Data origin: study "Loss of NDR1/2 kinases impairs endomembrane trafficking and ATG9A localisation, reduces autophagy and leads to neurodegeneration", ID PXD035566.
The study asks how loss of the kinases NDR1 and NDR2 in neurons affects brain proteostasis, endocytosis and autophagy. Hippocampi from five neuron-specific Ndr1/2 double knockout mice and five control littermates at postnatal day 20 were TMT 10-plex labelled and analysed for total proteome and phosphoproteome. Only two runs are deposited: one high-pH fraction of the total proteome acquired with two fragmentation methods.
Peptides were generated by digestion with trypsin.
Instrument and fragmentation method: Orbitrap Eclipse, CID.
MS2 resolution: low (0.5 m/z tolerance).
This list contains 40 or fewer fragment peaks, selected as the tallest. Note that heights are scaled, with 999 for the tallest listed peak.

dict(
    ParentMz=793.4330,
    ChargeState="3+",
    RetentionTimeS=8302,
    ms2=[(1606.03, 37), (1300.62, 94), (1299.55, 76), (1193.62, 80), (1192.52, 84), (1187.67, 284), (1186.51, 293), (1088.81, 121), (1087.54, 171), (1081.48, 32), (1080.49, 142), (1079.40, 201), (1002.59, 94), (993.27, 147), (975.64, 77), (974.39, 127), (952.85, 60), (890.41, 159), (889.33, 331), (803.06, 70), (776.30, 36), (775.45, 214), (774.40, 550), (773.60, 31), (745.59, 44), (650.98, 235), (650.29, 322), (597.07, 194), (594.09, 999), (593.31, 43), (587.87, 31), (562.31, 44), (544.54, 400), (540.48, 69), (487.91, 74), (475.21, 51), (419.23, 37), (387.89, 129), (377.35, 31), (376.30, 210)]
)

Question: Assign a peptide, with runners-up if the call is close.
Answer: [TMT6plex]-ISVGSDADLVIW[Trp->Kynurenin]DPDSVK[TMT6plex] (90%)

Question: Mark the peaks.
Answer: 376.30 [y1 +K[TMT6plex]] | 475.21 [y2 +V] | 562.31 [y3 +S] | 774.40 [y5 +PD] | 387.89 [y5(2+)] | 889.33 [y6 +D] | 1079.40 [y7 +W[Trp->Kynurenin]] | 1192.52 [y8 +I] | 597.07 [y8(2+)] | 974.39 [b8] | 1087.54 [b9 +L] | 544.54 [b9(2+)] | 1186.51 [b10 +V] | 594.09 [b10(2+)] | 1299.55 [b11 +I] | 650.29 [b11(2+)] | 745.59 [b12(2+) +W[Trp->Kynurenin]] | 803.06 [b13(2+) +D] | 952.85 [b16(2+) +PDS] | 377.35 [y1 M+1] | 775.45 [y5 M+1] | 890.41 [y6 M+1] | 1080.49 [y7 M+1] | 1193.62 [y8 M+1]

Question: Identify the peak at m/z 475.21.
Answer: The peak at m/z 475.21 is the ion y2, which here means the last 2 residues (VK), charge 1+.

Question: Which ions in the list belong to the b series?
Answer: b8, b9, b10, b11, b12, b13 and b16.

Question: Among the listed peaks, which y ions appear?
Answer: y1, y2, y3, y5, y6, y7 and y8.